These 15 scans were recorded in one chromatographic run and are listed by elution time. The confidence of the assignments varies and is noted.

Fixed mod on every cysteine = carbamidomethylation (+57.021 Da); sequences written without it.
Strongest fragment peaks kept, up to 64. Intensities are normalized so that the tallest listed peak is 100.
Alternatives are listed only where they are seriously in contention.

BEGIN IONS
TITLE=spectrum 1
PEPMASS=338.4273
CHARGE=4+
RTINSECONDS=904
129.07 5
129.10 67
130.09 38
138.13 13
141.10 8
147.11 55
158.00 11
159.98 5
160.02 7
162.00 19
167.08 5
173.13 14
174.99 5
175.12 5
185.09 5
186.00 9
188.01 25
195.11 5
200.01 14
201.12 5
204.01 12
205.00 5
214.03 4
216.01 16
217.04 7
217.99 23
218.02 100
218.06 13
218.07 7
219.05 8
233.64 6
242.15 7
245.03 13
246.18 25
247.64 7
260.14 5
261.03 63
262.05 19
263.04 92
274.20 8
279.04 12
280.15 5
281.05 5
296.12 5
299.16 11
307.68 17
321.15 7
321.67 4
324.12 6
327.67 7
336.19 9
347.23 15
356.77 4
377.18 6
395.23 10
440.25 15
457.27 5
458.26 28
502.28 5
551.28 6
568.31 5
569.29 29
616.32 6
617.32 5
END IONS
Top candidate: MKK(+114.04)NMEQTVK
Confidence: 85%
Next best: MK(+114.04)KNMEQTVK (prob. 10%)
Positional isomers that this scan does not fully resolve.
Elemental formula: C55H99N17O18S2
Identified fragments (best match): y1-H2O (129.10), y1-NH3 (130.09), y1 (147.11), y2 (246.18), b2 (260.14), y3 (347.23), y4-H2O (457.27), y4-NH3 (458.26), b3 (502.28), b4 (616.32)

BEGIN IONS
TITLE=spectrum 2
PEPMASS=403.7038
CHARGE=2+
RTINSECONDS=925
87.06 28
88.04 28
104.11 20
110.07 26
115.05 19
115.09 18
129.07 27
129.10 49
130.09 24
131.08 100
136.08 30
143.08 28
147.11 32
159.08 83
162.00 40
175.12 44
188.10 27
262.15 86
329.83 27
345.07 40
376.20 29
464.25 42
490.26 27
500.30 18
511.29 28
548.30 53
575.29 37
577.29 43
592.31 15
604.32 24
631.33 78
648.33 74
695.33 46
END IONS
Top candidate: SASADLSR
Confidence: 55%
Identified fragments: D immonium (88.04), a2 (131.08), b2 (159.08), y1 (175.12), y2 (262.15), y4 (490.26), y6 (648.33)

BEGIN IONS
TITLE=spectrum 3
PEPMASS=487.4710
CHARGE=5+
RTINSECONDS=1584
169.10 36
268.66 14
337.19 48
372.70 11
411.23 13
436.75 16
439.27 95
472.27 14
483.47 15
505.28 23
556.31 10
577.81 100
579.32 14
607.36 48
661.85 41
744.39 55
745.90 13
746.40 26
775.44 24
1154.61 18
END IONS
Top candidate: no confident match

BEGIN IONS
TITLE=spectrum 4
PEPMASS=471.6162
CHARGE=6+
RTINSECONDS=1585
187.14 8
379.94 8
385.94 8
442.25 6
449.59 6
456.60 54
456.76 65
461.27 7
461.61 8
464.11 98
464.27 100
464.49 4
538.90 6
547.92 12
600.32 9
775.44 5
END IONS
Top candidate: no reliable match

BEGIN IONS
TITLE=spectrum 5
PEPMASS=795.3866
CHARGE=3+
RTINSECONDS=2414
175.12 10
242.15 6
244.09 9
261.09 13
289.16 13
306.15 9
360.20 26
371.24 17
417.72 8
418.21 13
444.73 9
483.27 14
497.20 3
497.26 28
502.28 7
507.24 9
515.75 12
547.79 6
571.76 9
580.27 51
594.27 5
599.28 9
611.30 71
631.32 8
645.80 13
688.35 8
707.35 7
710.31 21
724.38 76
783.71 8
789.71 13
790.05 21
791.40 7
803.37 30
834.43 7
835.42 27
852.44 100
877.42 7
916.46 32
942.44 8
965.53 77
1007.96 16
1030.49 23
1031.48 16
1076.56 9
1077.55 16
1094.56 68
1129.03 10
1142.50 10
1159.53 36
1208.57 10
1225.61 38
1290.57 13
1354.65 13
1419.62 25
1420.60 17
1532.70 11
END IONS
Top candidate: KK(+114.04)MEGDLNEMEIQLNHANR
Confidence: 65%
Next best: K(+114.04)KMEGDLNEMEIQLNHANR (prob. 35%)
Positional isomers that this scan does not fully resolve.
Identified fragments (best match): y1 (175.12), internal IQ (242.15), internal NE (244.09), internal ME (261.09), y2 (289.16), y5++ (306.15), y3 (360.20), b2 (371.24), y7-NH3++ (418.21), y8++ (483.27), y4 (497.26), b3 (502.28), b8-NH3++ (507.24), b8++ (515.75), y9++ (547.79), b9-NH3++ (571.76), b9++ (580.27), y5-NH3 (594.27), y5 (611.30), b4 (631.32), b10++ (645.80), b5 (688.35), y6-NH3 (707.35), b11++ (710.31), y6 (724.38), precursor-NH3+++ (789.71), precursor-NH3+++ 13C (790.05), y13++ (791.40), b6 (803.37), y7-NH3 (835.42), y7 (852.44), y15++ (877.42), b7 (916.46), y8 (965.53), b8 (1030.49), y9-H2O (1076.56), y9-NH3 (1077.55), y9 (1094.56), b9-NH3 (1142.50), b9 (1159.53), y10-NH3 (1208.57), y10 (1225.61), b10 (1290.57), y11 (1354.65), b11 (1419.62), b12 (1532.70)

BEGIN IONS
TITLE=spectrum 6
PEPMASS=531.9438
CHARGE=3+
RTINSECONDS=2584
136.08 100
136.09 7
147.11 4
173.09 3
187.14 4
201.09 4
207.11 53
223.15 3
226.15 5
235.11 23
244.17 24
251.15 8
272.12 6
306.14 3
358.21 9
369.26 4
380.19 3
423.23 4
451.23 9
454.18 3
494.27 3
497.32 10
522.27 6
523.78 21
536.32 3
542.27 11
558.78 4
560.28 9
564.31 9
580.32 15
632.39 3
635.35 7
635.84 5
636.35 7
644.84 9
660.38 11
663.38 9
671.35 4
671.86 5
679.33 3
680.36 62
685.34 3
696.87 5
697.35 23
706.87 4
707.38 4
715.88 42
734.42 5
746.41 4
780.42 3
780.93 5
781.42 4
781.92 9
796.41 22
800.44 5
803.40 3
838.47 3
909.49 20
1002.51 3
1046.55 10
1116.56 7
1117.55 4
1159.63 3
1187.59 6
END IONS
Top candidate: YAEALRDEIERTK
Confidence: 30%
Identified fragments: Y immonium (136.08), y1 (147.11), internal AE-CO (173.09), internal AE (201.09), a2 (207.11), b2 (235.11), internal AEA (272.12), y8++ (523.78), y9++ (580.32), y11-H2O++ (671.35), y11-NH3++ (671.86), y11++ (680.36), y12-H2O++ (706.87), y12-H2O++ 13C (707.38), y12++ (715.88), y8 (1046.55), y9 (1159.63)

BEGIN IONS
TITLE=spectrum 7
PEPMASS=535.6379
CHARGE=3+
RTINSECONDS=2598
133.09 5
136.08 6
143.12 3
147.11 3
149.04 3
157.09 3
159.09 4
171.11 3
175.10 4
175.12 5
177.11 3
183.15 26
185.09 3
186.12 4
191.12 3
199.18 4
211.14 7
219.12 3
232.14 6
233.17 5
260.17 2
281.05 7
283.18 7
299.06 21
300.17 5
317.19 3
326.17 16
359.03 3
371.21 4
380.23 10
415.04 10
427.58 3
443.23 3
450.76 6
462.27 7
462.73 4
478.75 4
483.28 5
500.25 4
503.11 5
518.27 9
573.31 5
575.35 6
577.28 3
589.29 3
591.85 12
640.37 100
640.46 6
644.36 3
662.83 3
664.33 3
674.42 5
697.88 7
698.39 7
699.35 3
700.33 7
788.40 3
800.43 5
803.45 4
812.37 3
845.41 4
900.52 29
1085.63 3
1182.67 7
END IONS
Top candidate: none found

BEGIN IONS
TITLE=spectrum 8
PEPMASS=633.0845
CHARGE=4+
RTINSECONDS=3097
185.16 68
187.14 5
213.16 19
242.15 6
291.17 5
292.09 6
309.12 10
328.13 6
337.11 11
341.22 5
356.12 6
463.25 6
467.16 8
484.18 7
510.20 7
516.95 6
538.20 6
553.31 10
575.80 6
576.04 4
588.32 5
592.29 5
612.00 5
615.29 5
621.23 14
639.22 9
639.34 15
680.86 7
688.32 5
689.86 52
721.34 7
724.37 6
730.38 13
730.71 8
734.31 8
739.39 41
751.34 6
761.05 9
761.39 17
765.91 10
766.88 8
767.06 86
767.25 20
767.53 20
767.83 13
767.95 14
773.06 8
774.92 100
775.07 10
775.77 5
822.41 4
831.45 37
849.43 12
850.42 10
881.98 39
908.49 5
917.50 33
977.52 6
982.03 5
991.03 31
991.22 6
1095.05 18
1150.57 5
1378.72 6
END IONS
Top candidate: no confident match

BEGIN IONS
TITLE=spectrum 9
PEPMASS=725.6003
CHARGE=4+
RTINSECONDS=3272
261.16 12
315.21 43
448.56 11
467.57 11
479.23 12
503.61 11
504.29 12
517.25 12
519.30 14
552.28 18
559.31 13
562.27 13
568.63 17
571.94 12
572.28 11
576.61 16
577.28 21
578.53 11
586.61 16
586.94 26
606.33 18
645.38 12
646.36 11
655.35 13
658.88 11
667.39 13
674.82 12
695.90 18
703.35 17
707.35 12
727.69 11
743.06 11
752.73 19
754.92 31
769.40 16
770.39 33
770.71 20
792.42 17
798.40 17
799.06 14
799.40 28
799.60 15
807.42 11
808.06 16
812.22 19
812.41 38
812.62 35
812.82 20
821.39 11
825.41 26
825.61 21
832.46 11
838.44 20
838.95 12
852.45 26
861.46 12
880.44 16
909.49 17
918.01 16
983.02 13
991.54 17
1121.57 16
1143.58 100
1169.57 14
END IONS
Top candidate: not identified

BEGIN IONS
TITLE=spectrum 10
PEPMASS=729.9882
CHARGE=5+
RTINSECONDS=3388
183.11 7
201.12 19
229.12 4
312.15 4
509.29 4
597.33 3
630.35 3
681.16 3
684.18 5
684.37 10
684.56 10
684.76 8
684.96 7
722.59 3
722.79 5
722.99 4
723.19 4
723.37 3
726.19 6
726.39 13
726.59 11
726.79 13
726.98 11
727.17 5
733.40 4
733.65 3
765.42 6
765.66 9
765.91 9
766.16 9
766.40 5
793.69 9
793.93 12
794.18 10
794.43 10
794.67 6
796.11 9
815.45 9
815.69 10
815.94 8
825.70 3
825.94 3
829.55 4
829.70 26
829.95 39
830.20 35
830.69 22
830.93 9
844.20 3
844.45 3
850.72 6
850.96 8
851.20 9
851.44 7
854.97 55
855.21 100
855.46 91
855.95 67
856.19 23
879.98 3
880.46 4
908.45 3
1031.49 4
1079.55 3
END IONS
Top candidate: no reliable match

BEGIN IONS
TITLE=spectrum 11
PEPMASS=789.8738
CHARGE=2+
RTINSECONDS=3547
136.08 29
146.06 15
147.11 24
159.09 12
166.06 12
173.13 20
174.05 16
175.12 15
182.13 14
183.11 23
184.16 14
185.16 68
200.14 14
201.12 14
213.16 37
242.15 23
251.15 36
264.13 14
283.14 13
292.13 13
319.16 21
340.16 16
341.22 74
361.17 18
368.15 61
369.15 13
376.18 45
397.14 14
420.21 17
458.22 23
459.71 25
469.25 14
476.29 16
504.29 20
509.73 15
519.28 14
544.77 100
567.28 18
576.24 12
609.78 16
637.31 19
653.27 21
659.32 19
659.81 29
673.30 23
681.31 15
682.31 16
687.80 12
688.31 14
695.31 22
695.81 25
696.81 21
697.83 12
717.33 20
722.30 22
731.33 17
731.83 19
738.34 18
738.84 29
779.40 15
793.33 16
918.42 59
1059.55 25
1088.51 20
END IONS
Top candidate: unknown

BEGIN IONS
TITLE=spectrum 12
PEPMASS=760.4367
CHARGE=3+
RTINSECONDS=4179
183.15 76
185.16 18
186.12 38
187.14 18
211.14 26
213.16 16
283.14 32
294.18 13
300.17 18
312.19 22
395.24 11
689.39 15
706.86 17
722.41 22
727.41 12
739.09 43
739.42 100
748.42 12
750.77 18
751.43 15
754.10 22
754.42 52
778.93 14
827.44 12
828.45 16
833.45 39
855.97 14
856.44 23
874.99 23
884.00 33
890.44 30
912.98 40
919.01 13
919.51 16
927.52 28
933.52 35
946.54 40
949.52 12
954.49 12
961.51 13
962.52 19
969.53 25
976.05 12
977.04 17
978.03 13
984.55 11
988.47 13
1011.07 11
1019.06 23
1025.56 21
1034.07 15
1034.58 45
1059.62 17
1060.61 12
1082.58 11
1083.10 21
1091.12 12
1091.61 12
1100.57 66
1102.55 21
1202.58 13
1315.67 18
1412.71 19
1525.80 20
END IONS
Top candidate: unidentified

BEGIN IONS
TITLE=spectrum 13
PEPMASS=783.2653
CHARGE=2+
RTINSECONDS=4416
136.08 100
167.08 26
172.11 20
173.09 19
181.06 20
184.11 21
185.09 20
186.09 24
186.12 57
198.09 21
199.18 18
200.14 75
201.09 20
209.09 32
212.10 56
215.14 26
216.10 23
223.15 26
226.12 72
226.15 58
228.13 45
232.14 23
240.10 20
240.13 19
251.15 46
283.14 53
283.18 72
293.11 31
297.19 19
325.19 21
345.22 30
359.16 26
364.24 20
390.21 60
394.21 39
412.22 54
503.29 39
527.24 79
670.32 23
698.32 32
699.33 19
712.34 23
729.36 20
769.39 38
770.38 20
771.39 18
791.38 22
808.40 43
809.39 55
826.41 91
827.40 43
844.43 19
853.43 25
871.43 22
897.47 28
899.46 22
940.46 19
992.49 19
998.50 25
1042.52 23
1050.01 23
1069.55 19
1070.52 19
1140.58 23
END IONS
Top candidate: not identified

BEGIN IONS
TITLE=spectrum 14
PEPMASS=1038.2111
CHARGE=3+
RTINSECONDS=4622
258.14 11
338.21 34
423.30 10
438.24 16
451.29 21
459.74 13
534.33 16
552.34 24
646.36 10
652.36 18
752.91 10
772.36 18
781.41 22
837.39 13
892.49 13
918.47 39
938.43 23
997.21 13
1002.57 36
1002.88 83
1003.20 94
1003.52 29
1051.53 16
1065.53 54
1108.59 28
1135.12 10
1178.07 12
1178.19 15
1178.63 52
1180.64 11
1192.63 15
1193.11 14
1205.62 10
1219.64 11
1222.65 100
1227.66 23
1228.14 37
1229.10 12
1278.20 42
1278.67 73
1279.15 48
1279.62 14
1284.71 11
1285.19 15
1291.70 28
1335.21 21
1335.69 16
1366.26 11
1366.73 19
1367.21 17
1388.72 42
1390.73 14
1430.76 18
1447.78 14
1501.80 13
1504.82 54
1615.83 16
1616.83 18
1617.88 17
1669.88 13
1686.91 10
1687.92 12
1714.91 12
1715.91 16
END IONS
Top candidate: no confident match

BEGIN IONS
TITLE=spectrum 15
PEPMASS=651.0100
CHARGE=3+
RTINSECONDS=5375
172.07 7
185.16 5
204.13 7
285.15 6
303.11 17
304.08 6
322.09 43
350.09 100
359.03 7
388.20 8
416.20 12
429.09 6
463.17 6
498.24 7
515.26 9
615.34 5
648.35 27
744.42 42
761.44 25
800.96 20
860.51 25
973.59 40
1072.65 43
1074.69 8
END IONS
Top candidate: no reliable match

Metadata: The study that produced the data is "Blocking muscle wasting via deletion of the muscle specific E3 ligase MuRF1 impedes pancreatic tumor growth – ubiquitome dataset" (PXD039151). The sample was obtained from Mus musculus. Sample conditions: material: tibialis anterior muscle (pooled); extract: diGly (K-ε-GG) ubiquitin remnant peptide enrichment. Cleavage enzyme: trypsin. Tandem mass spectra were obtained on Orbitrap Fusion Lumos by means of HCD fragmentation.